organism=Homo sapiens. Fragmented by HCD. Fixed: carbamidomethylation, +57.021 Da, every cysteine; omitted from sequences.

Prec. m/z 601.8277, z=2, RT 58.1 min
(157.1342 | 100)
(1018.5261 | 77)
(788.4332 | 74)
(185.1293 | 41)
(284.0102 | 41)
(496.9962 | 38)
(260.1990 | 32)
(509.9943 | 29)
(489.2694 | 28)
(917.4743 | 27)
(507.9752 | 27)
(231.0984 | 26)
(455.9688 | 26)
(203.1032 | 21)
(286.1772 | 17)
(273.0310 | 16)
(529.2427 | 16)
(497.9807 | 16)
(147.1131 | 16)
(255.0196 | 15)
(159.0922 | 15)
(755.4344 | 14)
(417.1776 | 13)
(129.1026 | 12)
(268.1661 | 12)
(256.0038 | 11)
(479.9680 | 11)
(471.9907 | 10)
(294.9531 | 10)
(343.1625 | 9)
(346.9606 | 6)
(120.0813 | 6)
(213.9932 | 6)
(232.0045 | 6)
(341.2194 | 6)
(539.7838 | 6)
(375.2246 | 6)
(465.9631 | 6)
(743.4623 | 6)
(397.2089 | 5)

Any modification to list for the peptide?
None.

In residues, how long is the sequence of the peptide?
It has 10 residues.

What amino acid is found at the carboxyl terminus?
That is lysine (K).

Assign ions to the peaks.
147.1131 -> y1 +K; 260.1990 -> y2 +I; 375.2246 -> y3 +D; 489.2694 -> y4 +N; 788.4332 -> y6 +WL; 917.4743 -> y7 +E; 1018.5261 -> y8 +T; 185.1293 -> b2 +AI; 286.1772 -> b3 +T; 129.1026 -> y1-H2O; 268.1661 -> b3-H2O; 397.2089 -> b4-H2O; 157.1342 -> a2; 203.1032 -> internal TE-CO; 231.0984 -> internal TE; 343.1625 -> internal LND; 417.1776 -> internal TEW; 529.2427 -> internal WLND; 159.0922 -> Imm-W

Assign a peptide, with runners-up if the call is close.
{"AITEWLNDIK": 0.99}

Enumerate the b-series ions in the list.
b2 and b3.